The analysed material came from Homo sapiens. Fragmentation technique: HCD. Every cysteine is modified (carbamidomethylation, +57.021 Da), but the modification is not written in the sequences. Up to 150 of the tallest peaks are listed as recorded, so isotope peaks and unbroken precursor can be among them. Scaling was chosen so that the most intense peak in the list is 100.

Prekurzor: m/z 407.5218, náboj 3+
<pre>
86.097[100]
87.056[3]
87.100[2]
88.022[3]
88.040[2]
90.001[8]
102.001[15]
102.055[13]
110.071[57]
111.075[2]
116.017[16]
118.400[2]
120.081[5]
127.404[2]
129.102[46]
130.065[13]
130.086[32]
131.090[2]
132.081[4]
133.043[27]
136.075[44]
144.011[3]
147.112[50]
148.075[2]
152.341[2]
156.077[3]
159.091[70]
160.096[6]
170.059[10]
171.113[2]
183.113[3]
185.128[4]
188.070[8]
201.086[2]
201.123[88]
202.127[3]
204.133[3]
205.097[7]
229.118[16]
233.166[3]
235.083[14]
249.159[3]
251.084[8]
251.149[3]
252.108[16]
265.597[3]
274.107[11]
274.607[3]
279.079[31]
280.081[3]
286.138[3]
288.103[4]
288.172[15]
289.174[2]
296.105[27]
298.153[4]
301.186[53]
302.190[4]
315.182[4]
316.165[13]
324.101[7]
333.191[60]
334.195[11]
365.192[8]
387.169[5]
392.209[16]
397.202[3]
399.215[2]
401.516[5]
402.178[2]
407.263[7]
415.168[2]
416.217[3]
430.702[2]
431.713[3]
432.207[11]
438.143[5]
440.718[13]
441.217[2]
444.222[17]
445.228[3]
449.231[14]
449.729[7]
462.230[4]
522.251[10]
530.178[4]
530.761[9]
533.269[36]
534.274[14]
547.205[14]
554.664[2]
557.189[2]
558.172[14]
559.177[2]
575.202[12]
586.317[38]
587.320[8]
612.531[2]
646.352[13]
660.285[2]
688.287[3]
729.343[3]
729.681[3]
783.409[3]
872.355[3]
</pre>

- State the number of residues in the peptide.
  A total of 9 residues.

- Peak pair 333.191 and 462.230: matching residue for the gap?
  That is a gap of 129.039, so it matches glutamate (E) (residue mass 129.043).

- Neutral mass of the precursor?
  A neutral mass of 1219.544 Da follows from (m/z − 1.00728) × 3.

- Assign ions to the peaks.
  86.097 (L/I immonium), 159.091 (W immonium), 333.191 (y2), 110.071 (H immonium), 147.112 (y1), 129.102 (y1-H2O), 136.075 (Y immonium), 533.269 (y4), 130.086 (y1-NH3), 296.105 (a2), 133.043 (a1), 444.222 (y3-H2O), 252.108 (int NH), 392.209 (y6^2), 534.274 (y4 iso1), 558.172 (b4-NH3), 449.231 (y7^2), 547.205 (a4), 102.055 (E immonium), 646.352 (y5), 440.718 (y7-NH3^2), 316.165 (y2-NH3), 575.202 (b4), 334.195 (y2 iso1), 522.251 (y8-NH3^2), 530.761 (y8^2), 365.192 (int NHL), 449.729 (y7^2 iso1), 324.101 (b2), 160.096 (W immonium iso1), 438.143 (b3), 401.516 (precursor-H2O^3), 185.128 (int LA), 462.230 (y3), 288.103 (b4^2), 315.182 (y2-H2O), 251.149 (int HL), 445.228 (y3-H2O iso1), 783.409 (y6), 688.287 (b5), 87.056 (N immonium), 660.285 (a5), 559.177 (b4-NH3 iso1), 415.168 (int YNH), 441.217 (y7-NH3^2 iso1), 557.189 (b4-H2O), 87.100 (L/I immonium iso1), 111.075 (H immonium iso1), 201.086 (int AE), 131.090 (y1-NH3 iso1)

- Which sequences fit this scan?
  CYNHLAEWK, 99%

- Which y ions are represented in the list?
  y1, y2, y3, y4, y5, y6, y7 and y8.